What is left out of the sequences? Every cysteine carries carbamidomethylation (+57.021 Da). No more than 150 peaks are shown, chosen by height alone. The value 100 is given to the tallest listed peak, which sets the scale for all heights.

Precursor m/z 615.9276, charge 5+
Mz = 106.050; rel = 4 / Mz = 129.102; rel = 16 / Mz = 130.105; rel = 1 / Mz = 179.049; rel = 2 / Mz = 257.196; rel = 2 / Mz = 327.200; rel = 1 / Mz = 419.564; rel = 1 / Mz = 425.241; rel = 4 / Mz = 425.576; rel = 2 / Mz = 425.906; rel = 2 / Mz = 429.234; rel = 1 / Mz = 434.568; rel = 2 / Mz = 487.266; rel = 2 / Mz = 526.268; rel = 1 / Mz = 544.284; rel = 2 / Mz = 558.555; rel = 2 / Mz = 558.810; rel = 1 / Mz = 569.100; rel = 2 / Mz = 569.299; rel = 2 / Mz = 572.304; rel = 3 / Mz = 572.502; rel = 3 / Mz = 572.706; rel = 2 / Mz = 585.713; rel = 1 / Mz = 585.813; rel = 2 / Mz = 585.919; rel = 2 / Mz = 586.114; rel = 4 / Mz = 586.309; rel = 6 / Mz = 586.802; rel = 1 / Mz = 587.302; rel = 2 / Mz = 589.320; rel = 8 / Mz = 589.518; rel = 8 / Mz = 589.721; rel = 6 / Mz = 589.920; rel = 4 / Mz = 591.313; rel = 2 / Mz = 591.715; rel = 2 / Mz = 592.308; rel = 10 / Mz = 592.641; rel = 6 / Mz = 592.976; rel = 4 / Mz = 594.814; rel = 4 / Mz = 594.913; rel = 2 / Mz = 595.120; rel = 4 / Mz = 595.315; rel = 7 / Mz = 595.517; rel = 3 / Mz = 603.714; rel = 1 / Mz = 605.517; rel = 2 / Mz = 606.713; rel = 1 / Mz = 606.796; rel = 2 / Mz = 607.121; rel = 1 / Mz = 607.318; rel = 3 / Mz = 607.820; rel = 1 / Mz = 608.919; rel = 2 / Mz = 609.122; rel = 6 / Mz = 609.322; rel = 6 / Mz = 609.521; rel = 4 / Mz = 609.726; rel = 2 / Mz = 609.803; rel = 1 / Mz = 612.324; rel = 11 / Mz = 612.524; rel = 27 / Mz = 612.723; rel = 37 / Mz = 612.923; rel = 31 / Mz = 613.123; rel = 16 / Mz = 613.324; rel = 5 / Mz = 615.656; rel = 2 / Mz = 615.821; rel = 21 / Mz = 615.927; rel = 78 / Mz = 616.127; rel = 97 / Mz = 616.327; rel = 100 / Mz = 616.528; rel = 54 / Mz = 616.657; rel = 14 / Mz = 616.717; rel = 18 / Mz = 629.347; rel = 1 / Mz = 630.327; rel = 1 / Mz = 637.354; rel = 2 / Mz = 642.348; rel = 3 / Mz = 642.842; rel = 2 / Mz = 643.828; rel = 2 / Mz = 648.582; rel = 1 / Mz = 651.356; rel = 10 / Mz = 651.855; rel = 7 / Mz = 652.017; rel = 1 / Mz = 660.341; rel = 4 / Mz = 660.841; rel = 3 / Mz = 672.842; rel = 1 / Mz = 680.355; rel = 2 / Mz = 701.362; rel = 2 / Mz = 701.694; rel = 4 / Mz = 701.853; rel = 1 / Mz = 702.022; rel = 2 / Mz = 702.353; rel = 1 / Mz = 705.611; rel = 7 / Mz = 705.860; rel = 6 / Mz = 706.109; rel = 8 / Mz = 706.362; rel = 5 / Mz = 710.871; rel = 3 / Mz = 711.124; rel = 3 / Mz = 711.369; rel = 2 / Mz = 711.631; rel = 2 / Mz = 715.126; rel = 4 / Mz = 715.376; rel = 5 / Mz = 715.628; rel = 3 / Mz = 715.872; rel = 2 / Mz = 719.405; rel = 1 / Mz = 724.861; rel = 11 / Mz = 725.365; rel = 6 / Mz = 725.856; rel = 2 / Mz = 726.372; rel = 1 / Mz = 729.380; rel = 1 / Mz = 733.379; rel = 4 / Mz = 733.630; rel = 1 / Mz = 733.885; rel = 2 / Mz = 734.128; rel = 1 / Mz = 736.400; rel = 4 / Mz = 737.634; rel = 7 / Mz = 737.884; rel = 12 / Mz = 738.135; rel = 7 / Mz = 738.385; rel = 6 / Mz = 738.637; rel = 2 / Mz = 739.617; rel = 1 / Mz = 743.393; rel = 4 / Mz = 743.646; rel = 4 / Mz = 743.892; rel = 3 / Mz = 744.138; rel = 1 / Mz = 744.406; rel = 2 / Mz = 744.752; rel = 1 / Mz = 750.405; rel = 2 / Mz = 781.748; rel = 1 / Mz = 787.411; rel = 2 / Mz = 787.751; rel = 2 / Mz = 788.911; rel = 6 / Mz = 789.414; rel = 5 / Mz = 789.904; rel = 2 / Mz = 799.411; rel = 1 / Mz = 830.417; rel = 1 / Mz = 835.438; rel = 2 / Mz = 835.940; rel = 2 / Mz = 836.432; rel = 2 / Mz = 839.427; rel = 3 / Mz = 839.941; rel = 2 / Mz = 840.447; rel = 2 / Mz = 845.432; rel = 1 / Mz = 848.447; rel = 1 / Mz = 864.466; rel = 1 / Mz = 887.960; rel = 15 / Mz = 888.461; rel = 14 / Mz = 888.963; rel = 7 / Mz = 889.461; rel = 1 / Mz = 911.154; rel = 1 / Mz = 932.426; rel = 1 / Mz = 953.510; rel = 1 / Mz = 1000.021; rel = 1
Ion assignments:
  106.050 y1 +S
  591.313 y5
  719.405 y6 +K
  848.447 y7 +E
  660.341 y11++
  724.861 y12++ +E
  788.911 y13++ +K
  526.268 y13+++
  839.427 y14++ +T
  887.960 y15++ +P
  592.308 y15+++
  701.694 y18+++ +NTL
  744.406 y19+++ +K
  787.411 y20+++ +E
  257.196 b2 +KK
  129.102 b2++
  845.432 b7
  487.266 b8++ +K
  544.284 b9++ +N
  594.814 b10++ +T
  651.356 b11++ +L
  434.568 b11+++
  750.405 b13++ +PT
  586.309 b15+++ +KE
  743.393 b19+++
  830.417 y14-H2O++
  585.813 b10-H2O++
  642.348 b11-H2O++
  612.324 precursor-H2O^5
  612.524 precursor-NH3^5
  615.927 precursor^5
  327.200 int PTK
  592.641 y15+++ M+1
  592.976 y15+++ M+2
  612.723 precursor-NH3^5 M+1
  612.923 precursor-NH3^5 M+2
  613.123 precursor-NH3^5 M+3
  616.127 precursor^5 M+1
  616.327 precursor^5 M+2
  616.528 precursor^5 M+3
  651.855 b11++ M+1
  660.841 y11++ M+1
  702.022 y18+++ M+1
  702.353 y18+++ M+2
  725.365 y12++ M+1
  787.751 y20+++ M+1
  789.414 y13++ M+1
  888.461 y15++ M+1
  888.963 y15++ M+2
  889.461 y15++ M+3
Proposed peptide: KKTETQEKNTLPTKETIEQEKRSEIS [0.99]
Mods: none
Molecular formula: C129H223N37O49
Precursor error: -2.6 ppm
Intensity explained: 66%
Protein: Thymosin beta-10 (TMSB10, P63313)
Location: 19-44
Measured neutral mass: 3074.602 Da
Residues whose order the peaks leave open: T3-Q6, T16-Q19, R22-I25

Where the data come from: The sample under study is from Homo sapiens. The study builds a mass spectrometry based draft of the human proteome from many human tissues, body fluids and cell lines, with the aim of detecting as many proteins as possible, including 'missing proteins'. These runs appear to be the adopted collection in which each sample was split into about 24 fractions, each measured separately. Fragmentation: HCD.